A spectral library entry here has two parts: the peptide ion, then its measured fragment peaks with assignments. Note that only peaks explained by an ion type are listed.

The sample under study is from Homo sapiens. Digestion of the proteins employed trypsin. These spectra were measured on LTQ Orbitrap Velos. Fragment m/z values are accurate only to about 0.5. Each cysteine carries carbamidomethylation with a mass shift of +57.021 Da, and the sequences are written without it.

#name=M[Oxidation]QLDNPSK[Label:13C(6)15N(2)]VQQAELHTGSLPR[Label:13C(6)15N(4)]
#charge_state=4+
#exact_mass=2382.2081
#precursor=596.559
{883.65, 2%} [y16^2] {802.16, 7%} [b7] {777.43, 7%} [y7] {746.41, 10%} [y20^3] {723.57, 12%} [y13^2] {703.60, 100%} [y19^3]
{665.86, 75%} [y18^3] {640.37, 11%} [y6] {627.59, 26%} [y17^3] {583.47, 65%} [b10^2] {504.28, 6%} [b4] {445.70, 8%} [y8^2]
{389.24, 12%} [b3] {276.09, 9%} [b2] {259.05, 4%} [b2-17] {185.18, 2%} [y1]
Probability correct: 99%

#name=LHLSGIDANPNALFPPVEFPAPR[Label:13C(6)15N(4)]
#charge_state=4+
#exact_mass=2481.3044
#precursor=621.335
{1463.69, 7%} [b14] {943.61, 100%} [b18^2] {934.67, 13%} [b18-18^2] {921.34, 19%} [b9] {879.14, 27%} [b17^2] {808.46, 29%} [y7-17]
{807.50, 22%} [b8] {781.55, 30%} [y14^2] {732.53, 87%} [b14^2] {723.59, 31%} [b14-18^2] {603.34, 79%} [b6-18] {593.36, 64%} [b12-18^2 or a6]
{509.37, 23%} [b5+i] {508.37, 64%} [b5] {450.22, 42%} [y4] {423.17, 16%} [a4] {299.23, 7%} [y5^2]
Probability correct: 99%

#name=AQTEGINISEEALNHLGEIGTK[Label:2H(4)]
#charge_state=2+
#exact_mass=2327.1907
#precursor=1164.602
{1898.78, 9%} [y18] {1729.70, 25%} [y16+i] {1728.69, 45%} [y16] {1721.67, 21%} [b16+i] {1720.65, 25%} [b16] {1711.75, 10%} [y16-17]
{1615.66, 13%} [y15+i] {1614.63, 19%} [y15] {1608.55, 9%} [b15+i] {1607.56, 15%} [b15] {1502.60, 54%} [y14+i] {1501.62, 100%} [y14]
{1484.58, 16%} [y14-17] {1483.62, 14%} [y14-18] {1415.59, 10%} [y13+i] {1414.58, 20%} [y13] {1286.58, 13%} [y12+i] {1285.57, 29%} [y12]
{1085.53, 27%} [y10] {1065.44, 34%} [y20^2] {1014.60, 18%} [y19^2] {1005.63, 14%} [y19-18^2] {973.43, 13%} [y9+i] {972.47, 40%} [y9]
{921.48, 14%} [y17^2] {859.42, 10%} [y8+i] {858.44, 25%} [y8] {827.36, 20%} [b8] {809.37, 15%} [b8-18] {721.39, 18%} [y7]
{608.29, 23%} [y6] {422.31, 9%} [y4]
Probability correct: 99%